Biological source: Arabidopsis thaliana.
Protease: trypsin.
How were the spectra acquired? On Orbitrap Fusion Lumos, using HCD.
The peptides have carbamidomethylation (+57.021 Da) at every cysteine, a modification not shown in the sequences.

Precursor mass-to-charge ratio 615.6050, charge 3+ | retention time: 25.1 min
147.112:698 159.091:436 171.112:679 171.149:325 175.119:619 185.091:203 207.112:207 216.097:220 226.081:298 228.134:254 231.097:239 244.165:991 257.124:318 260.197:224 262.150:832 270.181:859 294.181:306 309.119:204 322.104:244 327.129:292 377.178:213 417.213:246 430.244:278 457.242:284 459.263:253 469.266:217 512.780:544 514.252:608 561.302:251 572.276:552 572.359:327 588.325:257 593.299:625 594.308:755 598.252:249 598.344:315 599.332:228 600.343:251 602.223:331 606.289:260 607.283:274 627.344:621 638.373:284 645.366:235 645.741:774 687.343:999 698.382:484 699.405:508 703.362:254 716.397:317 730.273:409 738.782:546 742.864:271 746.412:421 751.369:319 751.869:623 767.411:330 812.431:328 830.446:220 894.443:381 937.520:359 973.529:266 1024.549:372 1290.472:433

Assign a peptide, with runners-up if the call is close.
- GIVVWSGNDDQCHDSR, 99%

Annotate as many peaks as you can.
175.119: y1; 262.150: y2; 377.178: y3; 602.223: y10²⁺; 1290.472: y11; 645.741: y11²⁺; 738.782: y12²⁺; 171.112: b2; 270.181: b3; 730.273: y12-NH3²⁺; 159.091: imm(W)
Probably co-isolated: ENTEGEYSGLEHQVVR (3+), giving 638.373: y5; 767.411: y6; 937.520: y8; 1024.549: y9